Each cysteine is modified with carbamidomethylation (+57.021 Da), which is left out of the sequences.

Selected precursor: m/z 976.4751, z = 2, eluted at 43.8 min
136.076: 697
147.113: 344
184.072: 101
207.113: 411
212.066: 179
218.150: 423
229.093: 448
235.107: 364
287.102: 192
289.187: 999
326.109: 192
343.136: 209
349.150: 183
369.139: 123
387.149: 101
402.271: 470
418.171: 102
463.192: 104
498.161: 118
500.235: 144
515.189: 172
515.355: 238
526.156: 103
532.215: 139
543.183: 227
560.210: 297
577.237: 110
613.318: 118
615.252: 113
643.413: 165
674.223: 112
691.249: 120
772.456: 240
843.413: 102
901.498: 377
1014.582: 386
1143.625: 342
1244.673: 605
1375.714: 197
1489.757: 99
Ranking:
- YANNNMTELEEQLIAAK - near certain, 99%
Elemental formula: C83H134N22O30S
Calculated mass: 1950.9357 Da
Precursor mass error: -0.0 ppm
From protein: 2-amino-3-ketobutyrate coenzyme A ligase (kbl, B6ESA3)
Protein positions: 153-169
Species: Aliivibrio salmonicida
Labelled peaks: immonium Y (136.076), y1 (147.113), a2 (207.113), y2 (218.150), NN internal (229.093), b2 (235.107), y3 (289.187), NNN internal (343.136), b3 (349.150), EEQ-18 internal (369.139), EEQ internal (387.149), y4 (402.271), b4 (463.192), LEEQ internal (500.235), y5 (515.355), b5-17 (560.210), b5 (577.237), y6 (643.413), b6-17 (691.249), y7 (772.456), y8 (901.498), y9 (1014.582), y10 (1143.625), y11 (1244.673), y12 (1375.714), y13 (1489.757)

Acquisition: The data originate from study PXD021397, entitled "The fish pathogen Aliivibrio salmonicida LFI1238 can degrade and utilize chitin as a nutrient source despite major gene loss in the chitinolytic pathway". Organism(s): Aliivibrio salmonicida LFI1238. The sample: strain: LFI1238; medium: minimal medium with 1% beta-chitin as sole carbon source; time: mid-exponential phase. Digestion enzyme: trypsin. Instrument: Q Exactive (fragmentation by HCD).